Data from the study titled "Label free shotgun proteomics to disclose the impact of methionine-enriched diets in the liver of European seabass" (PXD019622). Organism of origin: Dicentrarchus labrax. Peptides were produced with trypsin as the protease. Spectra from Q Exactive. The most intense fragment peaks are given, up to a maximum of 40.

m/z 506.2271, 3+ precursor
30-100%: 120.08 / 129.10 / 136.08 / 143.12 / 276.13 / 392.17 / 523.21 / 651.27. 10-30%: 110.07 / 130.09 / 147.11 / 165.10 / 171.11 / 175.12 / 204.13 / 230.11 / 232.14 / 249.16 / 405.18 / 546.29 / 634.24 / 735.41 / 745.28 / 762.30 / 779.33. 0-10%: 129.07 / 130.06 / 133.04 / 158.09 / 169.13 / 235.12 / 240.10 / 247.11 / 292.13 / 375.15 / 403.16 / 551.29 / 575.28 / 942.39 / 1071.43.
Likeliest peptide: AVFQEYQQMC[+57.0215]GR (secure)
Modified residues: carbamidomethylation on C10 | Chemical formula: C64H97N19O20S2 | Calculated mass: 1515.6599 Da | Explained intensity: 71% | Measured neutral mass: 1515.659 Da
Assigned peaks:
120.08: imm F
133.04: imm C(cam)
136.08: imm Y
143.12: a2
158.09: y1-NH3
171.11: b2
175.12: y1
232.14: y2
276.13: internal FQ
292.13: internal YQ
375.15: y3-NH3
392.17: y3
405.18: internal FQE
523.21: y4
575.28: b5
634.24: y5-NH3
651.27: y5
762.30: y6-NH3
779.33: y6
942.39: y7
1071.43: y8